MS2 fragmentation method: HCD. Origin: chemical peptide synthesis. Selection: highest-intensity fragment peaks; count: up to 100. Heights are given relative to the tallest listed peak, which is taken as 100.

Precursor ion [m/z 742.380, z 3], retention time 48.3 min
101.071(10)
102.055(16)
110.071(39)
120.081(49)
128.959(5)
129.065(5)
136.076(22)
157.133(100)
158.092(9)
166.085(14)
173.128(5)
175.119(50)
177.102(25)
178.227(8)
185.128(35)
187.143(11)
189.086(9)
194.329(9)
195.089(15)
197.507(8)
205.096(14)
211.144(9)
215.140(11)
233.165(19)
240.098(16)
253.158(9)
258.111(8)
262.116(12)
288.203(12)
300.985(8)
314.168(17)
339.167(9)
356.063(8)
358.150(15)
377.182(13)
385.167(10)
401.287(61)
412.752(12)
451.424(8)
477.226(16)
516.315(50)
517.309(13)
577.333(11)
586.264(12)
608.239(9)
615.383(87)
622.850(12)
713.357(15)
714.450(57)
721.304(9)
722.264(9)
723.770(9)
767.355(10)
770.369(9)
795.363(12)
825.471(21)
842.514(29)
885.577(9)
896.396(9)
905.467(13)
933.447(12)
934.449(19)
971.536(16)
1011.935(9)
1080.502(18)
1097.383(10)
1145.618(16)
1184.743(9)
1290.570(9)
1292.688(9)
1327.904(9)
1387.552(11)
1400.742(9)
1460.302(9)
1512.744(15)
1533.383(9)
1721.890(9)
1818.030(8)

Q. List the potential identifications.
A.
1. AIEYVHGYFSSEQVVDLLR | 99%

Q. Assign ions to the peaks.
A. 101.071 [imm(Q)], 102.055 [imm(E)], 110.071 [imm(H)], 120.081 [imm(F)], 136.076 [imm(Y)], 157.133 [a2], 158.092 [y1-NH3], 175.119 [y1], 185.128 [b2], 195.089 [internal HG], 240.098 [internal EQ-H2O], 258.111 [internal EQ], 288.203 [y2], 314.168 [b3], 358.150 [internal HGY], 401.287 [y3], 412.752 [y7-H2O++], 477.226 [b4], 516.315 [y4], 615.383 [y5], 713.357 [b6], 714.450 [y6], 825.471 [y7-NH3], 842.514 [y7], 933.447 [b8], 971.536 [y8], 1080.502 [b9], 1145.618 [y10], 1292.688 [y11]

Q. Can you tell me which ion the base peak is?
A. That's a2 at m/z 157.133, in other words the first 2 residues (AI), charge 1+, minus CO.